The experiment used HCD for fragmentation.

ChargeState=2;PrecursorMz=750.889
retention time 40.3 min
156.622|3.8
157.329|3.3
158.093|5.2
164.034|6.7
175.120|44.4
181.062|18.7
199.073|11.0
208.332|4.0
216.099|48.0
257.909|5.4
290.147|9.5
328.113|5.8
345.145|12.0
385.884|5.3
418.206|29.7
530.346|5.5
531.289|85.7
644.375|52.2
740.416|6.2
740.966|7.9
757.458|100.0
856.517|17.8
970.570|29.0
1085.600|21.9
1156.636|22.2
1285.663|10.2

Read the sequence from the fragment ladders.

With a charge of 2+, the precursor at m/z 750.889 amounts to 1499.763 Da as a neutral molecule.

Reading from the C-terminal end, the y series starts at water plus a proton (19.018):
y1 175.120: +156.102 = R
y2 290.147: +115.027 = D
y3 418.206: +128.059 = Q
y4 531.289: +113.083 = L/I
y5 644.375: +113.086 = L/I
y6 757.458: +113.083 = L/I
y8 970.570: +213.112 = a mass that would fit G + R, or N + V
y9 1085.600: +115.030 = D
y10 1156.636: +71.036 = A
Step from the final y ion to the whole peptide (MH+): 344.13 = a gap, left open

From the N-terminus, the b series, with one proton (1.007) as its origin:
b2 216.099: +215.092 = a mass that would fit N + T, or Q + S
b3 345.145: +129.046 = E

Putting the steps together: [215.092]EAD[213.112]LLLQDR. This is not a full sequence. L = Leu or Ile.

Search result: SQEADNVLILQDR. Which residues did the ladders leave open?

- SQ: calculated 215.091, observed 215.092
- NV: calculated 213.111, observed 213.112
The peptide's calculated mass is 1499.758 Da.

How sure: almost certain
Annotation: 757.46 = y6+, 531.29 = y4+, 644.38 = y5+, 216.10 = b2+, 175.12 = y1+, 418.21 = y3+, 970.57 = y8+, 1156.64 = y10+, 1085.60 = y9+, 345.15 = b3+, 199.07 = b2-NH3+, 290.15 = y2+, 328.11 = b3-NH3+, 158.09 = y1-NH3+